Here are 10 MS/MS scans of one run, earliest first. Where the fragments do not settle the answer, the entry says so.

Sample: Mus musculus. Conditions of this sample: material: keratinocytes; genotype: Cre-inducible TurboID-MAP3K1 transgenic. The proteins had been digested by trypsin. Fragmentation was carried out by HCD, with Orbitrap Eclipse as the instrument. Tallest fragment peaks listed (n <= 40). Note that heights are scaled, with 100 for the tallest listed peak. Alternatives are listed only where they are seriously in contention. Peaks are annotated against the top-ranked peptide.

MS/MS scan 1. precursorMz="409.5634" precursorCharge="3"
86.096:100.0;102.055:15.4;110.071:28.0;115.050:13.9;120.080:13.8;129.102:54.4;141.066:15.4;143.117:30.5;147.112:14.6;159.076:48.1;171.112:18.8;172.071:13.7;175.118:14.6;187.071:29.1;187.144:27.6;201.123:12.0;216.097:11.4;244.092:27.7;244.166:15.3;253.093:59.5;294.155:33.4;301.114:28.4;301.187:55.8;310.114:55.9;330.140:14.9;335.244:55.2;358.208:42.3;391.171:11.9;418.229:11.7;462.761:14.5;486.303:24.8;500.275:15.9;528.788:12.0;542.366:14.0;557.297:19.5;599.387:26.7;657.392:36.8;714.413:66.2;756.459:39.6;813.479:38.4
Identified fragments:
| m/z | ion |
|---|---|
| 147.11 | y1 +K |
| 244.17 | y2 +P |
| 301.19 | y3 +G |
| 486.30 | y4 +K[+57.0215] |
| 599.39 | y5 +L |
| 714.41 | y6 +D |
| 813.48 | y7 +V |
| 500.28 | y9^2+ +GE |
| 528.79 | y10^2+ +G |
| 557.30 | y11^2+ +G |
| 171.11 | b2 +LG |
| 129.10 | y1-H2O |
| 462.76 | y8-H2O^2+ |
| 143.12 | a2 |
| 172.07 | int GGG |
| 244.09 | int GGE |
| 301.11 | int GGGE |
| 86.10 | imm. L/I |
| 102.06 | imm. E |
Plausible peptides:
1) LGGGEVDLK[+57.0215]GPK	0.60
2) LGGGE[+57.0215]VDLKGPK	0.10
Precursor neutral mass: 1225.668 Da

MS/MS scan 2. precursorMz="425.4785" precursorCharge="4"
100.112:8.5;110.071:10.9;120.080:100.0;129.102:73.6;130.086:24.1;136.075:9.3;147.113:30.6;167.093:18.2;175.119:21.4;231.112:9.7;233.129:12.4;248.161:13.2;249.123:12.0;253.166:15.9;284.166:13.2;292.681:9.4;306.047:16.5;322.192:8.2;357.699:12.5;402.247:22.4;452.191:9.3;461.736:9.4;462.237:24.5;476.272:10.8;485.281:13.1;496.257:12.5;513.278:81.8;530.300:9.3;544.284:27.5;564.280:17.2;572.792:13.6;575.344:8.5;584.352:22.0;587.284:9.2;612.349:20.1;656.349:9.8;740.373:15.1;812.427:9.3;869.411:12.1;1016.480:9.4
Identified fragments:
| m/z | ion |
|---|---|
| 147.11 | y1 +K |
| 812.43 | y6 |
| 544.28 | y8^2+ +FQ |
| 513.28 | b4 |
| 612.35 | b5 +V |
| 129.10 | y1-H2O |
| 130.09 | y1-NH3 |
| 461.74 | y7-H2O^2+ |
| 462.24 | y7-NH3^2+ |
| 253.17 | b2-NH3 |
| 496.26 | b4-NH3 |
| 485.28 | a4 |
| 584.35 | a5 |
| 452.19 | int QEH[+57.0215] |
| 110.07 | imm. H |
| 120.08 | imm. F |
Plausible peptides:
1) LRENVFQEH[+57.0215]QTLK	0.20
2) LRENVFQE[+57.0215]HQTLK	0.15
Precursor neutral mass: 1697.885 Da

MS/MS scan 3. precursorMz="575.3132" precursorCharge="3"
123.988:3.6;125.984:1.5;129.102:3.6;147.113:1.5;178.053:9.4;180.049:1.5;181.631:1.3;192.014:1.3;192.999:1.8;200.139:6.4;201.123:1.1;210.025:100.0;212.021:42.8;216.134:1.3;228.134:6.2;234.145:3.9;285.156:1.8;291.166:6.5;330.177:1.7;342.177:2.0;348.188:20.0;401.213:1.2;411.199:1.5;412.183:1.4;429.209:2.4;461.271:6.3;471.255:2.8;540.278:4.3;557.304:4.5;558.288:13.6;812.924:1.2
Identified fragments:
| m/z | ion |
|---|---|
| 147.11 | y1 +K |
| 234.15 | y2 +S |
| 461.27 | y4 +VQ |
| 129.10 | y1-H2O |
| 216.13 | y2-H2O |
| 330.18 | y6-H2O^2+ |
Plausible peptides:
1) GLPSPPQLVASESVQSK	0.15
2) [+57.0215]-VEGDLKGPDVDIKGPK	0.10
3) VE[+57.0215]GDLKGPDVDIKGPK	0.05
4) VEGD[+57.0215]LKGPDVDIKGPK	0.05
Precursor neutral mass: 1722.918 Da

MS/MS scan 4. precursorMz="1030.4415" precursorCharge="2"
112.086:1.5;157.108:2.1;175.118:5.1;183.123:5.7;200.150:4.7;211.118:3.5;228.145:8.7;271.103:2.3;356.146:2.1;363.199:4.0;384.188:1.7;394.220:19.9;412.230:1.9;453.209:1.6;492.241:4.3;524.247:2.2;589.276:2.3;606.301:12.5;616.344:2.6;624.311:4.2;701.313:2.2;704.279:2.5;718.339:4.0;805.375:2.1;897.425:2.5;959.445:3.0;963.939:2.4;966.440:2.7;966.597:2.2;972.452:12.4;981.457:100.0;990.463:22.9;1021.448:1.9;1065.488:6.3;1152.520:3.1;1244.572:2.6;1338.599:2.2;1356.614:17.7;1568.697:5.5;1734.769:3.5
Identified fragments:
| m/z | ion |
|---|---|
| 175.12 | y1 +R |
| 363.20 | y3 +TS |
| 492.24 | y4 +E |
| 718.34 | y6 +PE |
| 805.38 | y7 +S |
| 1065.49 | y9 +PY |
| 1152.52 | y10 +S |
| 1356.61 | y12 +GF |
| 1568.70 | y14 +PD |
| 228.15 | b2 +RA |
| 704.28 | b6 |
| 157.11 | y1-H2O |
| 701.31 | y6-NH3 |
| 524.25 | y9-H2O^2+ |
| 1338.60 | y12-H2O |
| 1734.77 | y16-H3PO4 |
| 211.12 | b2-NH3 |
| 394.22 | b4-H3PO4 |
| 606.30 | b6-H3PO4 |
| 897.43 | b9-H3PO4 |
| 1244.57 | b12-H3PO4 |
| 200.15 | a2 |
| 981.46 | precursor-H3PO4^2+ |
| 1021.45 | precursor-H2O^2+ |
| 356.15 | int PEE |
| 112.09 | imm. R-NH3 |
Plausible peptides:
1) RAPS[+79.9663]PDGFSPYSPEETSR	0.98
Modified residues: phosphorylation on S4 | Calculated mass: 2058.8684 Da | Precursor mass error: +0.0 ppm | Precursor neutral mass: 2058.868 Da

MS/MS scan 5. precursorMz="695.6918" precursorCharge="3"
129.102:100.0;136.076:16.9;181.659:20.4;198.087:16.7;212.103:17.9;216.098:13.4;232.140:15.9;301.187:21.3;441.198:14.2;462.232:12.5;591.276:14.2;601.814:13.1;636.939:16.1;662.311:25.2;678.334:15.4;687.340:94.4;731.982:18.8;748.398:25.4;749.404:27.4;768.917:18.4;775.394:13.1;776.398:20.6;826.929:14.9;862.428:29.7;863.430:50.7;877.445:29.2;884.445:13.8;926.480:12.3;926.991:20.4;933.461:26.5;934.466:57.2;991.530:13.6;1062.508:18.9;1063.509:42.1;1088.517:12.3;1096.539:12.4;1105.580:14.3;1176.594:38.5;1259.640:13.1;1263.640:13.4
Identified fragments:
| m/z | ion |
|---|---|
| 301.19 | y3 +GPK |
| 748.40 | y7 |
| 877.45 | y8 +E |
| 884.45 | b9 |
| 129.10 | y1-H2O |
Plausible peptides:
1) VKGDLD[+57.0215]AAGPNLEGDFKGPK	0.10
2) VKGD[+57.0215]LDAAGPNLEGDFKGPK	0.10
3) [+57.0215]-VKGDLDAAGPNLEGDFKGPK	0.05
4) VK[+57.0215]GDLDAAGPNLEGDFKGPK	0.05
Precursor neutral mass: 2084.054 Da

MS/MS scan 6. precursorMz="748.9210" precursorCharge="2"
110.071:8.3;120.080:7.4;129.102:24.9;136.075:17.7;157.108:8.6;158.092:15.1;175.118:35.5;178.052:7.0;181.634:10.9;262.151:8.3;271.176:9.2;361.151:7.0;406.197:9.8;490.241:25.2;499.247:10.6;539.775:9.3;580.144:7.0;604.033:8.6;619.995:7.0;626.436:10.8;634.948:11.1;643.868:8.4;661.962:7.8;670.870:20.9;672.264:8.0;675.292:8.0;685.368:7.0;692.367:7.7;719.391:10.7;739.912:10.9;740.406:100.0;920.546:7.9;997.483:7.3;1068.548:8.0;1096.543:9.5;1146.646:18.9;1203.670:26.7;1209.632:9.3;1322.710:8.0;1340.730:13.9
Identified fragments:
| m/z | ion |
|---|---|
| 175.12 | y1 +R |
| 920.55 | y8 |
| 1146.65 | y10 +PE |
| 1340.73 | y11 +H[+57.0215] |
| 670.87 | y11^2+ |
| 406.20 | b6^2+ |
| 997.48 | b8 +VS |
| 499.25 | b8^2+ |
| 1096.54 | b9 +V |
| 1209.63 | b10 +L |
| 1322.71 | b11 +L |
| 157.11 | y1-H2O |
| 158.09 | y1-NH3 |
| 271.18 | y2-NH3 |
| 490.24 | b8-H2O^2+ |
| 539.78 | b9-H2O^2+ |
| 1068.55 | a9 |
| 739.91 | precursor-H2O^2+ |
| 740.41 | precursor-NH3^2+ |
| 110.07 | imm. H |
| 136.08 | imm. Y |
Plausible peptides:
1) RH[+57.0215]PEYAVSVLLR	0.45
2) RHPE[+57.0215]YAVSVLLR	0.25
Precursor neutral mass: 1495.827 Da

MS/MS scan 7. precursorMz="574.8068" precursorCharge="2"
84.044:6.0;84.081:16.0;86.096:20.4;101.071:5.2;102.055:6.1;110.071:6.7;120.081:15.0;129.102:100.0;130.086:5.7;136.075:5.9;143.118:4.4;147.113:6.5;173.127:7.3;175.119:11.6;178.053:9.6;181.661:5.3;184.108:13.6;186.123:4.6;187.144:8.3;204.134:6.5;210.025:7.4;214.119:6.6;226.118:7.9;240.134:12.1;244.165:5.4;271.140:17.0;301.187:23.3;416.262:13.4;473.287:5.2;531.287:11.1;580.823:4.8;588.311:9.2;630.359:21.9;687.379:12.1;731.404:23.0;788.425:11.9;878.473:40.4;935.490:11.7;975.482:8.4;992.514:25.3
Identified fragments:
| m/z | ion |
|---|---|
| 175.12 | y1 +R |
| 416.26 | y3 +QI |
| 531.29 | y4 +D |
| 630.36 | y5 +V |
| 731.40 | y6 +T |
| 878.47 | y7 +F |
| 992.51 | y8 +N |
| 271.14 | b2 +[+57.0215]-VN |
| 975.48 | y8-NH3 |
| 129.10 | a1 |
| 84.04 | imm. Q-NH3 |
| 86.10 | imm. L/I |
| 101.07 | imm. Q |
| 120.08 | imm. F |
Plausible peptides:
1) [+57.0215]-VNFTVDQIR	0.75
Precursor neutral mass: 1147.599 Da

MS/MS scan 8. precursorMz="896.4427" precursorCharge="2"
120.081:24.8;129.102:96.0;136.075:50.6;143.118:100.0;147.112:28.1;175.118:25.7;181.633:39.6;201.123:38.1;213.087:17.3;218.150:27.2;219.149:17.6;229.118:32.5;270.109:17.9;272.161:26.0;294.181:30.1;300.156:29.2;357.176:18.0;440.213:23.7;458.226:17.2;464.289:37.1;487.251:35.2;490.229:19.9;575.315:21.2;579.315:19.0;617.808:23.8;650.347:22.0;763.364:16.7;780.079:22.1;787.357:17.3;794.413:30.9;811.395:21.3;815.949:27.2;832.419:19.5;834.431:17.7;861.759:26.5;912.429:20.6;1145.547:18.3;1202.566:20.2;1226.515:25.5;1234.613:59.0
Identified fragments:
| m/z | ion |
|---|---|
| 147.11 | y1 +K |
| 487.25 | y5 |
| 794.41 | y7 +IH[+57.0215] |
| 1234.61 | y11 |
| 617.81 | y11^2+ |
| 229.12 | b2 +LD |
| 129.10 | y1-H2O |
| 201.12 | a2 |
Plausible peptides:
1) LDIDTPDIDIH[+57.0215]GPEGK	0.30
2) LDIDTPDIDIHGPE[+57.0215]GK	0.05
Precursor neutral mass: 1790.871 Da

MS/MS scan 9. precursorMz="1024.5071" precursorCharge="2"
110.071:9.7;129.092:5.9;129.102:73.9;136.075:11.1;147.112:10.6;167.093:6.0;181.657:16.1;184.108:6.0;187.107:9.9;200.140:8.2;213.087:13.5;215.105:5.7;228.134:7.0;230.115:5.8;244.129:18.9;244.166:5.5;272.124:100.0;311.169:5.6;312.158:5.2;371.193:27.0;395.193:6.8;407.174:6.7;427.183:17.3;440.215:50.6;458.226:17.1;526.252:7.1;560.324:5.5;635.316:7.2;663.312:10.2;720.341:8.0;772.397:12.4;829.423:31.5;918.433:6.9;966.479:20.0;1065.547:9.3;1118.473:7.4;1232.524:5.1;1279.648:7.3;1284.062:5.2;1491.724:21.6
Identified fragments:
| m/z | ion |
|---|---|
| 147.11 | y1 +K |
| 560.32 | y4 +WNL |
| 772.40 | y6 +PD |
| 829.42 | y7 +G |
| 966.48 | y8 +H |
| 1065.55 | y9 +V |
| 1279.65 | y11 +VD |
| 1491.72 | y13 +PD |
| 272.12 | b2 +[+57.0215]-VD |
| 371.19 | b3 +V |
| 458.23 | b4 +S |
| 440.22 | b4-H2O |
| 129.10 | a1 |
| 244.13 | a2 |
| 187.11 | int VS |
| 200.14 | int NL-CO |
| 213.09 | int PD |
| 215.11 | int DV |
| 228.13 | int NL |
| 312.16 | int VPD |
| 427.18 | int PDVD |
| 526.25 | int PDVDV |
| 663.31 | int PDVDVH |
| 110.07 | imm. H |
Plausible peptides:
1) [+57.0215]-VDVSVPDVDVHGPDWNLK	0.60
2) VD[+57.0215]VSVPDVDVHGPDWNLK	0.10
Precursor neutral mass: 2047.000 Da

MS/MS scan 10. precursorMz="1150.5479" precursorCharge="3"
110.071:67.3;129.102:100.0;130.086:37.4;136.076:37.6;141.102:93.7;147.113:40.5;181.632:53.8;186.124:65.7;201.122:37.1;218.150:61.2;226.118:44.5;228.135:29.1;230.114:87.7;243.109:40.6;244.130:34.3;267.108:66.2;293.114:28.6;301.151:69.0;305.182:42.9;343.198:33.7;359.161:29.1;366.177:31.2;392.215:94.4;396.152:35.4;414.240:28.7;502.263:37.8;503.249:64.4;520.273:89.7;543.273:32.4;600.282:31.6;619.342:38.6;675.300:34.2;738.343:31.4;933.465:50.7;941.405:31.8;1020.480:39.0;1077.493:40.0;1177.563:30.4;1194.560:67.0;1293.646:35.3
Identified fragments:
| m/z | ion |
|---|---|
| 147.11 | y1 +K |
| 218.15 | y2 +A |
| 305.18 | y3 +S |
| 392.22 | y4 +S |
| 520.27 | y5 +Q |
| 619.34 | y6 +V |
| 933.47 | y9 +GQE |
| 1194.56 | y12 +SSS |
| 186.12 | b1 +[+57.0215]-K |
| 301.15 | b2 +D |
| 543.27 | b4 +IE |
| 1077.49 | b8 |
| 129.10 | y1-H2O |
| 130.09 | y1-NH3 |
| 201.12 | y2-NH3 |
| 502.26 | y5-H2O |
| 503.25 | y5-NH3 |
| 228.14 | int VQ |
| 230.11 | int TQ |
| 243.11 | int NQ |
| 267.11 | int EH |
| 293.11 | int YE |
| 343.20 | int TQI |
| 366.18 | int HEV |
| 396.15 | int EHE |
| 110.07 | imm. H |
| 136.08 | imm. Y |
Plausible peptides:
1) [+57.0215]-KDIENQYETQITQIEHEVSSSGQEVQSSAK	0.85
Modified residues: carbamidomethylation on the N-terminus | Calculated mass: 3448.6230 Da | Precursor mass error: -0.3 ppm | Precursor neutral mass: 3448.622 Da